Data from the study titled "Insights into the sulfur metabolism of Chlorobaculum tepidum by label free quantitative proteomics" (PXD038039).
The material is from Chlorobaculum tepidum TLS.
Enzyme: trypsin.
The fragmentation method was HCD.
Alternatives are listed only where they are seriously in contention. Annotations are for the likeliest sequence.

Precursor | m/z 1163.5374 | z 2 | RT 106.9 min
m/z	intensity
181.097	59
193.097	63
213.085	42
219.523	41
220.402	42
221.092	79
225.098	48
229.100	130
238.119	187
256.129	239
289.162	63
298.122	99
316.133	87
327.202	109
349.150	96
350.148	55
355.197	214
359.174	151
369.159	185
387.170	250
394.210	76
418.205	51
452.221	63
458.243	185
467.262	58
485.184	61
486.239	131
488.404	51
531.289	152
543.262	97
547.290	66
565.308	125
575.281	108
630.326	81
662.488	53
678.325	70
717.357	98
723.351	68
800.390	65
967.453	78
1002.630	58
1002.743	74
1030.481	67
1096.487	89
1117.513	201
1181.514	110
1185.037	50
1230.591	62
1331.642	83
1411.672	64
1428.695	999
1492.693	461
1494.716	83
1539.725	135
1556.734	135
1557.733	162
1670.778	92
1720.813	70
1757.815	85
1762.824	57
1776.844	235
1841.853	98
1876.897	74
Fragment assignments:
418.205  y3 +QDR
531.289  y4 +L
717.357  y6 +GE
1181.514  y10
1492.693  y13 +PTL
229.100  b2 +MP
316.133  b3 +S
387.170  b4 +A
486.239  b5 +V
543.262  b6 +G
800.390  y7-CH4SO
1030.481  y9-CH4SO
1117.513  y10-CH4SO
1230.591  y11-CH4SO
1331.642  y12-CH4SO
1428.695  y13-CH4SO
1776.844  y16-CH4SO
298.122  b3-H2O
369.159  b4-H2O
359.174  a4
458.243  a5
238.119  int PSA-H2O
256.129  int PSA
349.150  int GYQ
355.197  int PSAV
575.281  int PSAVGY
Possible peptides:
#1 MPSAVGYQPTLSTEM(+15.99)GELQDR [99%]
Chemical formula: C97H156N26O36S2
Monoisotopic mass: 2325.0617 Da
Matched intensity: 63%
Backbone bonds with an ion: 10 of 20
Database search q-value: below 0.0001
Protein match: ATP synthase subunit beta 2 (atpD2, Q8KAC9)
Location: 264-284
Precursor neutral mass: 2325.060 Da
Order taken from the database: M1-P2, Y7-Q8, P9-L11, S12-M15, G16-E17, Q19-R21